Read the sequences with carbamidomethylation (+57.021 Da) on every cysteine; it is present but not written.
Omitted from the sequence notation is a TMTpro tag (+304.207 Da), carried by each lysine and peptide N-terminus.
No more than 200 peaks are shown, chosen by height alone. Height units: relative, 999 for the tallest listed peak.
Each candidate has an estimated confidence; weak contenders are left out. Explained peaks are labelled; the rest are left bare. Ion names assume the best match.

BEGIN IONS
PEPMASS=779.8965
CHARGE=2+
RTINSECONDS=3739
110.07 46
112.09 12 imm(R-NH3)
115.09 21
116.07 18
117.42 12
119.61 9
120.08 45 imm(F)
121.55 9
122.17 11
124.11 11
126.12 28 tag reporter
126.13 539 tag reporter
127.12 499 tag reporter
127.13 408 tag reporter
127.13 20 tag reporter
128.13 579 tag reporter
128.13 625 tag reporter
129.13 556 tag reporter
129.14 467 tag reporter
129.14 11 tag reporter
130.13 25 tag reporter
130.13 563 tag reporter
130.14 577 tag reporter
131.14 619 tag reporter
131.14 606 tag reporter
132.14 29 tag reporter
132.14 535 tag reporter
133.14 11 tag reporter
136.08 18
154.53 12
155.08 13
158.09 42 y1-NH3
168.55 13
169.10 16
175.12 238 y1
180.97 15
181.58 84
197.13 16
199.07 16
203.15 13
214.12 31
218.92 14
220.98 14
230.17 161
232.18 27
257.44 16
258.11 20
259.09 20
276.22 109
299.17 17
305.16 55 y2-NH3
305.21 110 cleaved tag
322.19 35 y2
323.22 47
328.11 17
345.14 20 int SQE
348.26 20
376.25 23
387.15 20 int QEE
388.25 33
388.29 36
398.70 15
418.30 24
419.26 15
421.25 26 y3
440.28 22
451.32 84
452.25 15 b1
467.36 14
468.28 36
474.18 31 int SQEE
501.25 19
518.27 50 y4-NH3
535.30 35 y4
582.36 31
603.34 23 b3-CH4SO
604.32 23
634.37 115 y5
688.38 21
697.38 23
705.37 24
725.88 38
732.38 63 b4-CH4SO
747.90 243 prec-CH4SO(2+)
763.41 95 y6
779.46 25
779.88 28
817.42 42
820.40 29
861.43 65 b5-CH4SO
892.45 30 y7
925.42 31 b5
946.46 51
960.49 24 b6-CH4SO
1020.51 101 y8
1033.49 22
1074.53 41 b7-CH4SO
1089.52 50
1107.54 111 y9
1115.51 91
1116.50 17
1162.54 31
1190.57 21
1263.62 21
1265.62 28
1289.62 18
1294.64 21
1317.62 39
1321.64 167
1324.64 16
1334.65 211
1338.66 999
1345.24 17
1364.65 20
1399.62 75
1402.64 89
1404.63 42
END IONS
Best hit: M[Oxidation]SQEEVNVFR
Reliability: 99%
Mods: oxidation on M1
Chemical formula: C60[13C]7H108N16[15N]2O22S
Calculated monoisotopic mass: 1557.7782 Da
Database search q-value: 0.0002
Protein: Probable ATP-dependent RNA helicase DDX46 (Ddx46, Q569Z5)
Residues: 345-354
Species: Mus musculus
Precursor neutral mass: 1557.778 Da
Stretches of unproven order: none

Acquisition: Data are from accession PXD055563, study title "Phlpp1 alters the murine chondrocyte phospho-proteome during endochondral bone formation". Biological source: Mus musculus. Experimental condition: material: chondrocytes; extract: total protein (unenriched); fraction: 05. Proteins were subjected to digestion with trypsin. Tandem mass spectra were obtained on Orbitrap Fusion Lumos.